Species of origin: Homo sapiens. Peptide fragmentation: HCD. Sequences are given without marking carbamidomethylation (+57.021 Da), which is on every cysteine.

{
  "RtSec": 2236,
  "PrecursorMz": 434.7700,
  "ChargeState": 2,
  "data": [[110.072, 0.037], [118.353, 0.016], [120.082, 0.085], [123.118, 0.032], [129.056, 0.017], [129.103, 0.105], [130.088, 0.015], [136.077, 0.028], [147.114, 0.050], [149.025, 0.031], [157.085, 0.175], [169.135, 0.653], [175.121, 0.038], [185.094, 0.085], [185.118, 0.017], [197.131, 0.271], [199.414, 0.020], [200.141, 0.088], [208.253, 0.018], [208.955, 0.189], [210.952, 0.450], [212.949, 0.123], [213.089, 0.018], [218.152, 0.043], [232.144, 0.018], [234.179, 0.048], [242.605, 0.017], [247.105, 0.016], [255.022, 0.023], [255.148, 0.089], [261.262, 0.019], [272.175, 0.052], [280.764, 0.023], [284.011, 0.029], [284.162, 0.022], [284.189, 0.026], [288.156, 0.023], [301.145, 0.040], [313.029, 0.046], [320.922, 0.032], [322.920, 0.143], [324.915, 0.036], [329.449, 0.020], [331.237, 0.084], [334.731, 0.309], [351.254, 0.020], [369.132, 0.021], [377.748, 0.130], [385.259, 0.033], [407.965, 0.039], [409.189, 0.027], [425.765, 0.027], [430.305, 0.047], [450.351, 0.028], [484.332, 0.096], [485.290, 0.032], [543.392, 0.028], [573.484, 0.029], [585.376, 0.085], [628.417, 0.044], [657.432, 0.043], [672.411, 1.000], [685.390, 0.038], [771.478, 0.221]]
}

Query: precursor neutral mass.
It is 867.525 Da, since (m/z − 1.00728) × 2 gives that value.

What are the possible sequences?
PVSTVLPR
Match probability: 99%

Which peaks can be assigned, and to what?
175.121 y1, 272.175 y2, 385.259 y3, 484.332 y4, 585.376 y5, 672.411 y6, 771.478 y7, 197.131 b2, 284.162 b3, 255.148 y2-NH3, 284.189 y5-H2O^2+, 169.135 a2, 425.765 parent-H2O^2+, 288.156 internal VST

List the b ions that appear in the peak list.
b2 and b3.

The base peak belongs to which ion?
That peak, m/z 672.411, is y6: the last 6 residues (STVLPR), charge 1+.